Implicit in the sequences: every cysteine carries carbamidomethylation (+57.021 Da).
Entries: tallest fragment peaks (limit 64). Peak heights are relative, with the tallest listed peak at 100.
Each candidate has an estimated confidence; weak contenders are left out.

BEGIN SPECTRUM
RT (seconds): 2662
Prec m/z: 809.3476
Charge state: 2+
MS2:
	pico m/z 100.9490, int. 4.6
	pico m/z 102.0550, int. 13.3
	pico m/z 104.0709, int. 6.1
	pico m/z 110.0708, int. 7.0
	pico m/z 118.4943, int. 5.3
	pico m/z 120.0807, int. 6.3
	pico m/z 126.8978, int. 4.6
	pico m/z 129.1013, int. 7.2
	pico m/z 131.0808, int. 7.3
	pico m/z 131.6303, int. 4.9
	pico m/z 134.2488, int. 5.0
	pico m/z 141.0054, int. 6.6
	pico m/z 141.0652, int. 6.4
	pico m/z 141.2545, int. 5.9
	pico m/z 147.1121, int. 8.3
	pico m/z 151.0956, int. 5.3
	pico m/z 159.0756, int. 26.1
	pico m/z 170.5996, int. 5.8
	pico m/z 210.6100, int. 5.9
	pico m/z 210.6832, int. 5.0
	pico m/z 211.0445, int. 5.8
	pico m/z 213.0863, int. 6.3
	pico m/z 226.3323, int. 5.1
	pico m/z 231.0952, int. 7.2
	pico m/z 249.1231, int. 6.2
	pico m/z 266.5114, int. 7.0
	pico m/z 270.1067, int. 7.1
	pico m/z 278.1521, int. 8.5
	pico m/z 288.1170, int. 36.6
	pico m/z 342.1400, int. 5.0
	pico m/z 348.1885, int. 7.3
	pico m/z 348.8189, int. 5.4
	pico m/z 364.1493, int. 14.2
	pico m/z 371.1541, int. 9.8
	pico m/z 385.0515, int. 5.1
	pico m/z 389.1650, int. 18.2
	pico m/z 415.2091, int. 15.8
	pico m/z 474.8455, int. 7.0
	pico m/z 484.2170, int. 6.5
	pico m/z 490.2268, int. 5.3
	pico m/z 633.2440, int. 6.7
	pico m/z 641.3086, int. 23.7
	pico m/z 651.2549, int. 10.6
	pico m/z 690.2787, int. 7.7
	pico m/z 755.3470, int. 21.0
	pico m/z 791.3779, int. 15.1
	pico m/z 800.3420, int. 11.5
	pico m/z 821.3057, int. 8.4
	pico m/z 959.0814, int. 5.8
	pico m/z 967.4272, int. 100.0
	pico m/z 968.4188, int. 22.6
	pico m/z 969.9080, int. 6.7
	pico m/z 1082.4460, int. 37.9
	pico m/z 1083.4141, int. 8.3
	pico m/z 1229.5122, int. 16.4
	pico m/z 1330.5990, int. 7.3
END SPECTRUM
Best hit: TGETFDPDNPEHMK (high)
Mods: none
Elemental formula: C68H100N18O26S
Matched intensity: 70%
Backbone bonds with an ion: 10 of 13
Observed mass: 1616.681 Da
Residues the ladder does not order: T1-G2, P7-D8, P10-E11
Marked peaks:
mz,ion
102.0550,immonium E
110.0708,immonium H
120.0807,immonium F
129.1013,y1-H2O
131.0808,a2
141.0652,b2-H2O
147.1121,y1
159.0756,b2
213.0863,int(DP)
231.0952,int(ET)
249.1231,int(TF)
270.1067,b3-H2O
278.1521,y2
288.1170,b3
364.1493,int(TFD)
371.1541,b4-H2O
389.1650,b4
415.2091,y3
484.2170,y8²⁺
633.2440,b6-H2O
641.3086,y5
651.2549,b6
690.2787,int(PDNPEH)
755.3470,y6
800.3420,parent-H2O²⁺
967.4272,y8
1082.4460,y9
1229.5122,y10

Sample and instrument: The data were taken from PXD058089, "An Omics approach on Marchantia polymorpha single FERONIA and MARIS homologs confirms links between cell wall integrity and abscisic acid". Organism of origin: Marchantia polymorpha. Sample conditions: run type: fraction series; material: thallus with rhizoids; pooled conditions: Tak-1, Tak-2, Mpfer-1, Mpmri-1; extract: strong cation exchange fractionation; fraction: SCX fraction 6. The peptides come from proteins digested with trypsin. The mass spectrometer used was Q Exactive Plus, with HCD as the fragmentation method.